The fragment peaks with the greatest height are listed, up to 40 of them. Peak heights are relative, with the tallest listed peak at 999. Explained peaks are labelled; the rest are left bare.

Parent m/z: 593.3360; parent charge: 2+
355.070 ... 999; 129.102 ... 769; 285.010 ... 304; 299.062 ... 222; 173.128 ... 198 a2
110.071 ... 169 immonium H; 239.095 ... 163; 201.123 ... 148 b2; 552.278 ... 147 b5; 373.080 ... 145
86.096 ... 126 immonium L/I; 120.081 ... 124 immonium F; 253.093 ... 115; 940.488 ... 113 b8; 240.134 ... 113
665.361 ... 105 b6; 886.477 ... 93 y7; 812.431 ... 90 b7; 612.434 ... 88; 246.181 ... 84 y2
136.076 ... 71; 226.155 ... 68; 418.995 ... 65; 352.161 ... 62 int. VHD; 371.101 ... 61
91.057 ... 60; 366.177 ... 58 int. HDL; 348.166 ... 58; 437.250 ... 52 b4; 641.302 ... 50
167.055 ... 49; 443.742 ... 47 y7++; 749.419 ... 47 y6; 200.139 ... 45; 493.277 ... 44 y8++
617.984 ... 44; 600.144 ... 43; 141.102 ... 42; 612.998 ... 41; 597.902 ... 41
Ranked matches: {"SLVHDLFQKV": "high, 99%"}
Calculated monoisotopic mass: 1184.6554 Da
Precursor mass error: +1.8 ppm
Explained intensity: 32%
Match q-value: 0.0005
Protein: Structural maintenance of chromosomes protein 4 (SMC4, Q9NTJ3)
Residues the ladder does not order: S1-L2, K9-V10

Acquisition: Biological source: Homo sapiens. No enzymatic digestion preceded the measurement of these peptides. Acquired on Orbitrap Fusion with HCD.